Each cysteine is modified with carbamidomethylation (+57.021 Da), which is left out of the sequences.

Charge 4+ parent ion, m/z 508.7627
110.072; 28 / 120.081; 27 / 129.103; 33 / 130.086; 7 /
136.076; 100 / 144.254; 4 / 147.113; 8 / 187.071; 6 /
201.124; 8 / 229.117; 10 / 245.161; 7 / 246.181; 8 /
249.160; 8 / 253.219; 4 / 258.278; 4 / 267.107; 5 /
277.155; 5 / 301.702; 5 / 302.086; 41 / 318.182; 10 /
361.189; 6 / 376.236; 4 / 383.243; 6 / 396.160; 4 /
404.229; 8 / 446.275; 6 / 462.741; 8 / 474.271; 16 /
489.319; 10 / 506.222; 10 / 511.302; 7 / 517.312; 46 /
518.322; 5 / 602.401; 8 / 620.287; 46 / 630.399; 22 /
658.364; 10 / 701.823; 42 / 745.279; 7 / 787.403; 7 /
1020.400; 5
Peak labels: 147.11: y1 +K | 246.18: y2 +V | 383.24: y3 +H | 511.30: y5 +GA | 658.36: y6 +F | 787.40: y7 +E | 462.74: y8++ +H | 620.29: y11++ +GEE | 701.82: y12++ +Y | 404.23: b4 | 517.31: b5 +I | 630.40: b6 +L | 129.10: y1-H2O | 130.09: y1-NH3 | 120.08: b3-H2O++ | 376.24: a4 | 489.32: a5 | 602.40: a6 | 187.07: int GE | 249.16: int LY-CO | 267.11: int EH | 277.16: int LY | 318.18: int GFI | 446.28: int KGFI | 110.07: Imm-H | 136.08: Imm-Y
Match: AKGFILYGEEHEFGAHVK, 99%
PTMs: none
Molecular formula: C95H138N24O26
Explained intensity: 77%
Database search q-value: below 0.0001
Precursor neutral mass: 2031.022 Da

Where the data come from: The sample comes from Arabidopsis thaliana. Experimental condition: strain: Columbia-0; genotype: wild type. The proteins had been digested by trypsin. Acquisition: HCD on Q Exactive HF.